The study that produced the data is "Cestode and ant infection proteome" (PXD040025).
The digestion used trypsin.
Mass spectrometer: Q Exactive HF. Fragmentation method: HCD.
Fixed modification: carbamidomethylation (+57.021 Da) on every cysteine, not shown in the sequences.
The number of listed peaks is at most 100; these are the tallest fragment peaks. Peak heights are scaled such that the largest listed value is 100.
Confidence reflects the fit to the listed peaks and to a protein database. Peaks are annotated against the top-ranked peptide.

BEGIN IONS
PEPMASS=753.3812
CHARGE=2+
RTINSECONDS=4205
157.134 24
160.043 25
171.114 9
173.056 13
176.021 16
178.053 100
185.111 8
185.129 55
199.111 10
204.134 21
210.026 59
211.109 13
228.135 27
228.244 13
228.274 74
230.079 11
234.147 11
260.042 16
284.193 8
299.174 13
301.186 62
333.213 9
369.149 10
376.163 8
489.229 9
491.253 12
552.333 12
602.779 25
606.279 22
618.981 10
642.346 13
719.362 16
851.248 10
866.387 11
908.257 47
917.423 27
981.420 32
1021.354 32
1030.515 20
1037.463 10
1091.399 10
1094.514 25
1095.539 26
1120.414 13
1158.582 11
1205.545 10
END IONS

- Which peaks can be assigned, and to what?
  m/z 185.129: b2
m/z 981.420: y8
m/z 917.423: y8-CH4SO
m/z 1094.514: y9
m/z 602.779: y10-H2O++
m/z 157.134: a2
m/z 606.279: y5
m/z 1030.515: y9-CH4SO
m/z 719.362: y6
m/z 299.174: AVQ internal
m/z 491.253: y4
m/z 234.147: y2
m/z 866.387: y7
m/z 1205.545: y10-NH3
m/z 284.193: b3

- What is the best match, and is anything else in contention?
  LAVQLDM[+15.9949]IDEQSK (0.99)